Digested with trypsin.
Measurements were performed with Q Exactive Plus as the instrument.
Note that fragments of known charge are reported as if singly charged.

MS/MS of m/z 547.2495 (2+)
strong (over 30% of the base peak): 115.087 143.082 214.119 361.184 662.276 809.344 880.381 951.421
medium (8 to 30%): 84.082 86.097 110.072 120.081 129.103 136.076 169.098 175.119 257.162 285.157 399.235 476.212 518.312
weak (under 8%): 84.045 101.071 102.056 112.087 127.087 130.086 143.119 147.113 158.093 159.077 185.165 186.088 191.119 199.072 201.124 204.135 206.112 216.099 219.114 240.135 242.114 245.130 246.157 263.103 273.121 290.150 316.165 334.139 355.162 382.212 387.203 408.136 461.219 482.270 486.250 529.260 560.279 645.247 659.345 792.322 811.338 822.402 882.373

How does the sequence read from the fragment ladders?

Taking the precursor at m/z 547.2495 with its charge of 2+, we get a neutral mass of 1092.484 Da.

We read the y series from the C-terminus, starting from water plus a proton (19.018):
y1 175.119: +156.101 = R
y? 361.184: +186.065 = maybe W, or A + D, or E + G; order not shown
y? 476.212: +115.028 = D
y? 662.276: +186.064 = maybe W, or A + D, or E + G; order not shown
y? 809.344: +147.068 = F
y? 880.381: +71.037 = A
y? 951.421: +71.040 = A
Between the last y ion and the whole peptide (MH+): 142.07 = maybe A + A

Reading the b ions from the N-terminus, with a proton (1.007) as the start:
b2 143.082: +142.075 = maybe A + A
b3 214.119: +71.037 = A
b4 285.157: +71.038 = A

Partial sequence: <142.075>AAF<186.064>D<186.065>R.

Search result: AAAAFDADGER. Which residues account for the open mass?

142.075 Da is AA, whose residues add up to 142.074.
186.064 Da is DA, whose residues add up to 186.064.
186.065 Da is GE, whose residues add up to 186.064.
Peptide mass: 1092.484 Da (calculated).

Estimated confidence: 0.99
Ions assigned:
  809.344 y7
  143.082 b2
  662.276 y6
  214.119 b3
  880.381 y8
  115.087 a2
  361.184 y3
  951.421 y9
  120.081 immonium F
  175.119 y1
  285.157 b4
  476.212 y4
  257.162 a4
  191.119 internal AF-CO
  219.114 internal AF
  263.103 internal FD
  290.150 internal AAF
  84.045 immonium E-H2O
  334.139 internal AFD
  102.056 immonium E
  158.093 y1-NH3
  112.087 immonium R-NH3
  645.247 y6-NH3
  792.322 y7-NH3